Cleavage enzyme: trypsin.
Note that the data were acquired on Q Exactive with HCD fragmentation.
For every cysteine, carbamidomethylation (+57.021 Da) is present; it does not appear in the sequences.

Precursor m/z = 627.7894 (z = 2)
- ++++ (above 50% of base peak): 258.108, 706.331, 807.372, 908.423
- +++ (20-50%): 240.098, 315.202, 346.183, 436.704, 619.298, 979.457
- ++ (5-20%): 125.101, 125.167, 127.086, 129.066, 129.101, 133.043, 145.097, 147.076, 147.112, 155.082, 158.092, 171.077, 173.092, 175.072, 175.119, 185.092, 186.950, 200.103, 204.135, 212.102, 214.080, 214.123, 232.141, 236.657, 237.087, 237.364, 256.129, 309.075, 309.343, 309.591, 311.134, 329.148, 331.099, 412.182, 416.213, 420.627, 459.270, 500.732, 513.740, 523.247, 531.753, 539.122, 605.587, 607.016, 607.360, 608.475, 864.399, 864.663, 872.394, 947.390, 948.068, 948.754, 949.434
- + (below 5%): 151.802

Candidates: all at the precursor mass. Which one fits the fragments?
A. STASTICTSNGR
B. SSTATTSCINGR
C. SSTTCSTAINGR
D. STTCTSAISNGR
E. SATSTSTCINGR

Selected: B, SSTATTSCINGR. Per candidate, the matched b and y ions number 5 for A, 10 for B, 6 for C, 3 for D and 7 for E.

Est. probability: 99%
Peak identities: 133.043 = immonium C(cam), 145.097 = int. TA-CO, 147.076 = a2, 155.082 = int. TA-H2O, 158.092 = y1-NH3, 173.092 = int. TA, 175.072 = b2, 175.119 = y1, 232.141 = y2, 258.108 = b3-H2O, 329.148 = b4-H2O, 346.183 = y3, 459.270 = y4, 531.753 = y10-H2O++, 619.298 = y5, 706.331 = y6, 807.372 = y7, 908.423 = y8, 979.457 = y9